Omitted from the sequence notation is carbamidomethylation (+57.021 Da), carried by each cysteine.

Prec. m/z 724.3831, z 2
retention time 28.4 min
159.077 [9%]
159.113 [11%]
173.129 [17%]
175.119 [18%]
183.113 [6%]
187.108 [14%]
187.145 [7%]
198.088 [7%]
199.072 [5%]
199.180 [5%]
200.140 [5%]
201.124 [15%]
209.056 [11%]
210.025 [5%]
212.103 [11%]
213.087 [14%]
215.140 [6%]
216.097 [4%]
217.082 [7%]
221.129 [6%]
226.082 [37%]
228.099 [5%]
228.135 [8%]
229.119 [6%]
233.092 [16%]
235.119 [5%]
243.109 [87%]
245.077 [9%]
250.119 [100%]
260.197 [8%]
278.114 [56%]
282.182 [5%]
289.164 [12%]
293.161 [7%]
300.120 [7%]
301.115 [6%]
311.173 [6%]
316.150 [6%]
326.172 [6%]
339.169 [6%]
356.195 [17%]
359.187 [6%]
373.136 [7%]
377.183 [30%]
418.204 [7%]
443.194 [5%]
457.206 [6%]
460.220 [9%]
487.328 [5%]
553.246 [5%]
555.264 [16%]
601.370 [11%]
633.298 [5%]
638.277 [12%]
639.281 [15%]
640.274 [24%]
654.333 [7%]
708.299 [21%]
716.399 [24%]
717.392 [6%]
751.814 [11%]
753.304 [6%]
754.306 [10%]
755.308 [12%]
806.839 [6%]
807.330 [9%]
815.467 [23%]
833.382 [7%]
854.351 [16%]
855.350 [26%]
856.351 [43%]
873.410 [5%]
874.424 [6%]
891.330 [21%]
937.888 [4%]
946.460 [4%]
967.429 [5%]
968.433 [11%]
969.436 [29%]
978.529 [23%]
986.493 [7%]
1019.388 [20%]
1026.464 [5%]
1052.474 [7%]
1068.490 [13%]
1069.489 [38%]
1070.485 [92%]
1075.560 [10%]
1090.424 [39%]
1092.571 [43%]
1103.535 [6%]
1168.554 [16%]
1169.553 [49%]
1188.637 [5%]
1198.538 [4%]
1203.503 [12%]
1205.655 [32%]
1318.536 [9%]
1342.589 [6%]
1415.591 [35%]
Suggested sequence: NQINYVDNNLLK, 0.99
Mods: none | Formula: C63H102N18O21 | Calculated monoisotopic mass: 1446.7467 Da | Intensity explained: 22% | Cleavages seen: 8 of 11 | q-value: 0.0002 | Residues whose order the peaks leave open: N1-Q2, N9-L10, L11-K12
Ion assignments:
m/z 260.20: y2
m/z 487.33: y4
m/z 601.37: y5
m/z 716.40: y6
m/z 815.47: y7
m/z 978.53: y8
m/z 1092.57: y9
m/z 1205.66: y10
m/z 243.11: b2
m/z 356.20: b3
m/z 633.30: b5
m/z 1075.56: y9-NH3
m/z 1188.64: y10-NH3
m/z 226.08: b2-NH3
m/z 339.17: b3-NH3
m/z 457.21: internal DNNL
Likely interfering peptide: NYVTITDSMMNR/2 at m/z 722.83, with y1 175.12, b2 278.11, y2 289.16, b3 377.18, y5 638.28, y6 753.30, y7 854.35, y9 1068.49

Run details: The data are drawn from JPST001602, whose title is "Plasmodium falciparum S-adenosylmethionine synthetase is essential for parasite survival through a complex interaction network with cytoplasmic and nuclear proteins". Sample details: organism: Plasmodium falciparum; strain: NF54; extract: streptavidin pull-down of biotinylated proteins; method: nanoLC-MS/MS Orbitrap Exploris 480 DDA positive mode. The enzyme used for digestion was trypsin. Fragmentation was done with HCD.